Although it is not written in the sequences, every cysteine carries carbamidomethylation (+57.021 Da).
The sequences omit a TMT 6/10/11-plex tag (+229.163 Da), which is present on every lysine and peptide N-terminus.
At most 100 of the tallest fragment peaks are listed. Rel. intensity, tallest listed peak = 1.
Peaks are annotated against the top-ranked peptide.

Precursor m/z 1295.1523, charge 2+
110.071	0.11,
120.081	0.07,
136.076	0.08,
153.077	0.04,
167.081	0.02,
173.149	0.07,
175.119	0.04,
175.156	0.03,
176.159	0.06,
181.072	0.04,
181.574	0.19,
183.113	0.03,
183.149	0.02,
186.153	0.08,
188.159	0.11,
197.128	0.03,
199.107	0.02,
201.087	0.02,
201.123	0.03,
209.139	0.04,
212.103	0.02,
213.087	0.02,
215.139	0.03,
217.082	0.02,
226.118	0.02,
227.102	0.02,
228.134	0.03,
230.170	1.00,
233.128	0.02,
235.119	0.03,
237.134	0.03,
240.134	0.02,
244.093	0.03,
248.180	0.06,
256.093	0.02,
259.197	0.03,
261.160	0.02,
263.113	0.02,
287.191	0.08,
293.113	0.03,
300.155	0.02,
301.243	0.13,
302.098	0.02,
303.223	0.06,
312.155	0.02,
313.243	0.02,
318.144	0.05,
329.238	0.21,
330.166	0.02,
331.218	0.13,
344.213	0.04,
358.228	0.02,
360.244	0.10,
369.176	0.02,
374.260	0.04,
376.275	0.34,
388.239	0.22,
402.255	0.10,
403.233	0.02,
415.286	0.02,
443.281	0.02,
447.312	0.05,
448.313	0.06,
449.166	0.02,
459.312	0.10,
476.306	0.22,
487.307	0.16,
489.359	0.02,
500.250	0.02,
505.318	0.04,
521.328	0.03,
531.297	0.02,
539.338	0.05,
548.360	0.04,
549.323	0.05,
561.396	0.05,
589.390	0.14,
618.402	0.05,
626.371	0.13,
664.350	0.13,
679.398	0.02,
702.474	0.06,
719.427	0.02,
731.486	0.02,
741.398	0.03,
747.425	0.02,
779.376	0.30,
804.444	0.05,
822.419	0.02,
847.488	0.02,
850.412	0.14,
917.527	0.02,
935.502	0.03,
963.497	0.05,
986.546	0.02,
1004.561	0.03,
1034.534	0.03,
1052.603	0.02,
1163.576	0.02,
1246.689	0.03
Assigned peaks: y1 at 376.275, y2 at 539.338, y3 at 626.371, y4 at 741.398, b1 at 331.218, b2 at 402.255, b3 at 549.323, b4 at 664.350, b5 at 779.376, b6 at 850.412, b7 at 963.497, b8 at 1034.534, b9 at 1163.576, a1 at 303.223, a2 at 374.260, a3 at 521.328, a6 at 822.419, a7 at 935.502, internal DAI at 300.155, internal DDA at 302.098, internal LDT-H2O at 312.155, internal LDT at 330.166, internal AFDD at 449.166, immonium F at 120.081, immonium Y at 136.076, intact tag at 230.170
Rank 1: TAFDDAIAELDTLNEDSYK, firm
Modifications: only the fixed ones | Monoisotopic mass: 2588.2899 Da | Precursor mass error: +0.0 ppm | Explained intensity: 45% | Backbone bonds with an ion: 13 of 18 | Organism: Mus musculus | Observed mass: 2588.290 Da

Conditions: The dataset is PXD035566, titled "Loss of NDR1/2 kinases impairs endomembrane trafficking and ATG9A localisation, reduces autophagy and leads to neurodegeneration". Organism(s): Mus musculus. The sample: strain: C57BL/6J background; material: hippocampus; time: postnatal day 20; extract: total proteome (phospho-enrichment flow-through), high-pH reversed-phase fraction; tmt mix: 5 control and 5 Ndr1/2 double knockout hippocampi; fraction: high-pH fraction 4. Digestion was done with trypsin. Fragmentation: HCD; instrument: Orbitrap Eclipse.